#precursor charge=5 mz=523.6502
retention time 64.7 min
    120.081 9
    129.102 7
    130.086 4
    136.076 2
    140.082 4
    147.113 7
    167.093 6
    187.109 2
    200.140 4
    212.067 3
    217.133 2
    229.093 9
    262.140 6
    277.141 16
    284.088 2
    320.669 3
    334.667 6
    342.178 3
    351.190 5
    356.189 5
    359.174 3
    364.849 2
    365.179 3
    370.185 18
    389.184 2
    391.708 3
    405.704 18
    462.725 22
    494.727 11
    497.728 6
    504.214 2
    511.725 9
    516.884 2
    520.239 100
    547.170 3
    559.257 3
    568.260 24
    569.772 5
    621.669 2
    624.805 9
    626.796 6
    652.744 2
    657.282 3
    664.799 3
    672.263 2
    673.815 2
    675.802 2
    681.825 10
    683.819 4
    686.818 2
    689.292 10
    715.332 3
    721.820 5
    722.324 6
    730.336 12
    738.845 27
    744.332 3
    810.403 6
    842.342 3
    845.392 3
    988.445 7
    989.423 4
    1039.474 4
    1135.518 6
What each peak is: y1 = 147.11, y2 = 262.14, y5 = 715.33, y7 = 988.45, y7 2+ = 494.73, y8 = 1135.52, y8 2+ = 568.26, y9 2+ = 624.81, y10 2+ = 681.83, y11 2+ = 738.85, b2 = 351.19, b5 2+ = 334.67, b6 2+ = 370.19, b7 = 810.40, b7 2+ = 405.70, b8 2+ = 462.73, b9 = 1039.47, b9 2+ = 520.24, b10 2+ = 569.77, b11 2+ = 626.80, b12 2+ = 683.82, y1-H2O = 129.10, y1-NH3 = 130.09, y8-H2O 2+ = 559.26, y11-NH3 2+ = 730.34, b9-NH3 2+ = 511.73, a1 = 167.09, int NN = 229.09, int NNL = 342.18, int PGYA = 389.18, F immonium = 120.08, Y immonium = 136.08
Sequence: [Carbamidomethyl]-HRPGYAANDVNNLFC[Carbamidomethyl]LRC[Carbamidomethyl]HDK (50%); H[Carbamidomethyl]RPGYAANDVNNLFC[Carbamidomethyl]LRC[Carbamidomethyl]HDK (25%)
The fragments leave the site open.
Observed mass: 2613.215 Da

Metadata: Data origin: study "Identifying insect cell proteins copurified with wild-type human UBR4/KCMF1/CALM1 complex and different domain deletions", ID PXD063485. Species of origin: Trichoplusia ni. Recorded for this sample: strain: High Five cells; material: purified recombinant human UBR4/KCMF1/CALM1 complex with copurified insect proteins; extract: HisTrap affinity and size-exclusion purification. Cleavage enzyme: trypsin. The fragmentation method was HCD, and the measurements were made on Orbitrap Exploris 480.